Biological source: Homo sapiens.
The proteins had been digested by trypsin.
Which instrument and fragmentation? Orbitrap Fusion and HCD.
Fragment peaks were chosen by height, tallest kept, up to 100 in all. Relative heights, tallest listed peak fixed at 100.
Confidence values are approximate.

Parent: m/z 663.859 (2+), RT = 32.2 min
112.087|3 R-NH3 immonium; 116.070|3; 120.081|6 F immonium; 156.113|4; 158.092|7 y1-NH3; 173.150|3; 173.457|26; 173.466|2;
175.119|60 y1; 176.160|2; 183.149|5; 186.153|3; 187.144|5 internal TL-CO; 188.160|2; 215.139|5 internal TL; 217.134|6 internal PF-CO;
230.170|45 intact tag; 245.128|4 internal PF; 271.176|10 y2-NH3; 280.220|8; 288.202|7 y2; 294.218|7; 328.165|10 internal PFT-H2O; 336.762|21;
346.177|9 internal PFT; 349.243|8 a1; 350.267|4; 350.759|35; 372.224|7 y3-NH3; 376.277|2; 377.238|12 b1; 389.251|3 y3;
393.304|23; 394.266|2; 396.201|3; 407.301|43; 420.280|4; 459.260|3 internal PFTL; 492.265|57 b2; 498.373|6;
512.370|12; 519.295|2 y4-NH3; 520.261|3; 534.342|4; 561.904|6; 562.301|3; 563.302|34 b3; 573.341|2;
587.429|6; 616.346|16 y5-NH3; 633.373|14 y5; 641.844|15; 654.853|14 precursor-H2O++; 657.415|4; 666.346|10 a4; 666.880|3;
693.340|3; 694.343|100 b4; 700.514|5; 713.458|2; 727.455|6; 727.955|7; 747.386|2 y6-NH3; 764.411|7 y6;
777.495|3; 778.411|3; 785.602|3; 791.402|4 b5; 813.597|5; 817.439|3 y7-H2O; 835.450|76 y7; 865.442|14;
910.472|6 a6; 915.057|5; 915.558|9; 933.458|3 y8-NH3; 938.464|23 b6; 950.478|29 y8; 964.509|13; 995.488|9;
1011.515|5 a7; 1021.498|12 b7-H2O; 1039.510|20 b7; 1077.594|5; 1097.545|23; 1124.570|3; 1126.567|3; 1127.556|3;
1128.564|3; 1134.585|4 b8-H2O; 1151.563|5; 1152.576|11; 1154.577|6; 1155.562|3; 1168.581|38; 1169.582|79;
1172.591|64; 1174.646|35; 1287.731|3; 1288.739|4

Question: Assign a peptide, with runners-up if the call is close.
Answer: [TMT6plex]-FDAMPFTLR, 99%
Probable second peptide in the scan: [TMT6plex]-K[TMT6plex]LLPLVSDEVFIR/3 at m/z 663.09, with y4 = 534.342, b2 = 700.514, y6 = 778.411, b3 = 813.597, y7 = 865.442, y8 = 964.509, y9 = 1077.594, y10 = 1174.646, y11 = 1287.731